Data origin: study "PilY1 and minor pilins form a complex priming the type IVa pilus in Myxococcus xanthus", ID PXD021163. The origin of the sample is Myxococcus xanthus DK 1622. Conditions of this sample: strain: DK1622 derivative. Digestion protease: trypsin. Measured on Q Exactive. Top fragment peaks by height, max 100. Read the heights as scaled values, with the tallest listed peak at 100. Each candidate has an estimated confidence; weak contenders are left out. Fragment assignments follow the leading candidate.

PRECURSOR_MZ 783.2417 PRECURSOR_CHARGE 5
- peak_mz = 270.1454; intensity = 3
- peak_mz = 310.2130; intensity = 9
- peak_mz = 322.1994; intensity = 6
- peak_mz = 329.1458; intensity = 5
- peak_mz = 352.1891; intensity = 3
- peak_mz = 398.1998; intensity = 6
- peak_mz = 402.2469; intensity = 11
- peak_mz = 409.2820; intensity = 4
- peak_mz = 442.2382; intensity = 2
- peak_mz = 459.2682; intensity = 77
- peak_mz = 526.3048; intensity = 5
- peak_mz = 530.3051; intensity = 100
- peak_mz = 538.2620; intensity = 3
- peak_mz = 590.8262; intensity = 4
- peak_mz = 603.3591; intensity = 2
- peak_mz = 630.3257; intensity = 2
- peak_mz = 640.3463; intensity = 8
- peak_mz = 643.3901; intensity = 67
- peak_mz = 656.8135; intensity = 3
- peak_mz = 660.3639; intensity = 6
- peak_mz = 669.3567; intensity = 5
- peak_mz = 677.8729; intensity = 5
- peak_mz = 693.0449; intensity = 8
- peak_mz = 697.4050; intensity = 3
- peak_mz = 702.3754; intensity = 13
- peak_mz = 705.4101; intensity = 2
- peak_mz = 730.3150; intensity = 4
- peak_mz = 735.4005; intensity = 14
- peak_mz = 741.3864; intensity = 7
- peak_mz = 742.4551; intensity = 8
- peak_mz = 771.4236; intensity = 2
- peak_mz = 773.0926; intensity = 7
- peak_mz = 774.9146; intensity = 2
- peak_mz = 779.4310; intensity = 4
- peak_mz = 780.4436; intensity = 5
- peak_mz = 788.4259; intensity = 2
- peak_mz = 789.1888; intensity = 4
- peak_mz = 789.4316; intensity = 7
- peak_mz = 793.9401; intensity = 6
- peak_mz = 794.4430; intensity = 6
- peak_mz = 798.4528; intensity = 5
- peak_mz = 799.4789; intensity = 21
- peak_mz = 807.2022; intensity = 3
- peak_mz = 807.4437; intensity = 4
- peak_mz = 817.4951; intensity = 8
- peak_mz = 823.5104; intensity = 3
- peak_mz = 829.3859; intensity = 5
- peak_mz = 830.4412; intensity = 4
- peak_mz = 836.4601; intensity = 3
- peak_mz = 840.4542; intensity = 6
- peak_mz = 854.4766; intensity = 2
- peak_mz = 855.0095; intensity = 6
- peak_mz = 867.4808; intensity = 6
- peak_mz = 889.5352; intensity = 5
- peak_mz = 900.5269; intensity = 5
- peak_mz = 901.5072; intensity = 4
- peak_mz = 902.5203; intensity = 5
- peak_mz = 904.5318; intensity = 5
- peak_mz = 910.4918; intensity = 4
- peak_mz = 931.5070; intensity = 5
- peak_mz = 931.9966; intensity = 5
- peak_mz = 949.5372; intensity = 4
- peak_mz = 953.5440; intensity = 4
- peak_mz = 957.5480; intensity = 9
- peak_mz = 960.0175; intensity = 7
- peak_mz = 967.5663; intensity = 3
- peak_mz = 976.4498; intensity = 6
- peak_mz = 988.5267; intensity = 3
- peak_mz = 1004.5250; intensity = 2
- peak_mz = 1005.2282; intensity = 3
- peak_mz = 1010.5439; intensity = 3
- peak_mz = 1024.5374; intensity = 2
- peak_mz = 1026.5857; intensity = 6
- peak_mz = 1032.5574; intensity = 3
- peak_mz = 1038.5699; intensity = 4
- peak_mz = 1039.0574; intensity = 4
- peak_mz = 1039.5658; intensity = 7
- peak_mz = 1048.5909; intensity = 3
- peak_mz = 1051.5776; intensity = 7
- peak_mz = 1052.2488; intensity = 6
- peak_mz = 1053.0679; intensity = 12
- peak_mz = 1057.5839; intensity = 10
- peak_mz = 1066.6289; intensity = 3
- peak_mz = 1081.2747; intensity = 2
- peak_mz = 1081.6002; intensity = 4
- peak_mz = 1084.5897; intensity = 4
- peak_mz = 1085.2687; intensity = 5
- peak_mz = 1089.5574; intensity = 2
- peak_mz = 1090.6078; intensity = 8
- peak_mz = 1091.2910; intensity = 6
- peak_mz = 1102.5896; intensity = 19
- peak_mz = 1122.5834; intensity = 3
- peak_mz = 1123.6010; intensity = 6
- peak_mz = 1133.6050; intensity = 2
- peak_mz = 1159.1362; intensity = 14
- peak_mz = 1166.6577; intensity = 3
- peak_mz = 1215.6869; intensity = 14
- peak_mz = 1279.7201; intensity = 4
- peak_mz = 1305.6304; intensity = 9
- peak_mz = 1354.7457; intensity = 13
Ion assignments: 402.25 is y4+ | 459.27 is y5+ | 530.31 is y6+ | 643.39 is y7+ | 322.20 is y7++ | 742.46 is y8+ | 799.48 is y9+ | 900.53 is y10+ | 957.55 is y11+ | 1354.75 is y15+ | 677.87 is y15++ | 855.01 is y18++ | 904.53 is y19++ | 1032.56 is y31+++ | 310.21 is b3+ | 409.28 is b4+ | 603.36 is b6+ | 817.50 is b8+ | 526.30 is b10++ | 590.83 is b11++ | 1279.72 is b12+ | 793.94 is b15++ | 867.48 is b16++ | 931.51 is b18++ | 960.02 is b19++ | 640.35 is b19+++ | 1053.07 is b20++ | 702.38 is b20+++ | 1102.59 is b21++ | 735.40 is b21+++ | 1159.14 is b22++ | 773.09 is b22+++ | 1215.69 is b23++ | 1038.57 is b30+++ | 1057.58 is b31+++ | 1090.61 is b32+++ | 442.24 is y5-NH3+ | 669.36 is y15-NH3++ | 1081.60 is y23-NH3++ | 270.15 is int PAT | 794.44 is b15++ iso1
Top hit: VPLVGHTIPHEVLGHFGAGWVLLKPATQGTGVIAGGAVR 0.99
Modified residues: none
Theoretical neutral mass: 3911.1686 Da
Intensity explained: 69%
Backbone bonds with an ion: 24 of 38
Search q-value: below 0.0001
Stretches of unproven order: V1-L3, G5-H6, T7-I8, P9-H10, L13-H15, G17-A18, P25-Q28, G36-R39
Probable second peptide in the scan: IFTDLFVYNYDR (2+), giving 730.32 is y5+ | 829.39 is y6+ | 836.46 is b7+ | 976.45 is y7+